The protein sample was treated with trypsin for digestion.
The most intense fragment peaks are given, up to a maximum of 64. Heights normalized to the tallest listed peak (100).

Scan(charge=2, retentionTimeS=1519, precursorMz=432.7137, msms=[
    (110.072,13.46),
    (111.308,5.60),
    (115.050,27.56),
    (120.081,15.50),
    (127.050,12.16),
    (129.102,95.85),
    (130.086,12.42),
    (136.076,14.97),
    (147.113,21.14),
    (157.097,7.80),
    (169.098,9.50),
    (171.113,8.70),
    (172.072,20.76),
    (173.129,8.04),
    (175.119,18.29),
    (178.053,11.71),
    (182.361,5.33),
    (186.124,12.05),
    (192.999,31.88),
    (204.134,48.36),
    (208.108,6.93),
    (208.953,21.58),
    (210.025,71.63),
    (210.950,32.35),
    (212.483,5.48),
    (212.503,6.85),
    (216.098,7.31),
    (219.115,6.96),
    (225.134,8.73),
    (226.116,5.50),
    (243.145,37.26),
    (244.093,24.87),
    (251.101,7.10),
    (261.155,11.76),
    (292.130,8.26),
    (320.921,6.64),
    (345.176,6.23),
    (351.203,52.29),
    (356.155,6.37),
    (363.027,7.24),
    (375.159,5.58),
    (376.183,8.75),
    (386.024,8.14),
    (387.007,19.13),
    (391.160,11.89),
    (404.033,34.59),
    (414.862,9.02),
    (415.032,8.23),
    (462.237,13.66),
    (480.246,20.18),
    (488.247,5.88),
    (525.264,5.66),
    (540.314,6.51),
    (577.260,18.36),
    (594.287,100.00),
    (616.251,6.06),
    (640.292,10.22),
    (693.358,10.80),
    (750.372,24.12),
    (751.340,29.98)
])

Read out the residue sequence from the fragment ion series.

The precursor sits at m/z 432.7137 with charge 2+, so the neutral mass is 863.413 Da.

Stepping through the y ions from the C-terminus, beginning from water plus a proton (19.018):
y1 147.113: +128.095 = K
y2 204.134: +57.021 = G
y3 351.203: +147.069 = F
y4 480.246: +129.043 = E
y5 594.287: +114.041 = N
y6 693.358: +99.071 = V
y7 750.372: +57.014 = G
What is left from the last y ion to MH+: 114.05 = tentatively N, or G + G

We read the b series from the N-terminus, starting from a proton (1.007):
b 115.050: +114.043 = tentatively N, or G + G
b 172.072: +57.022 = G

From these steps alone: [114.043 Da]GVNEFGK.

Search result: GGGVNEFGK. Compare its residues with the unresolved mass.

Gap 114.043 -> GG (114.043)
Peptide mass: 863.414 Da (calculated).

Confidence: confident
Fragment matches:
  594.287 y(5)
  129.102 y(1)-H2O
  351.203 y(3)
  204.134 y(2)
  115.050 b(2)
  750.372 y(7)
  147.113 y(1)
  172.072 b(3)
  480.246 y(4)
  577.260 y(5)-NH3
  120.081 Imm-F
  462.237 y(4)-H2O
  130.086 y(1)-NH3
  186.124 y(2)-H2O
  391.160 int. NEF
  693.358 y(6)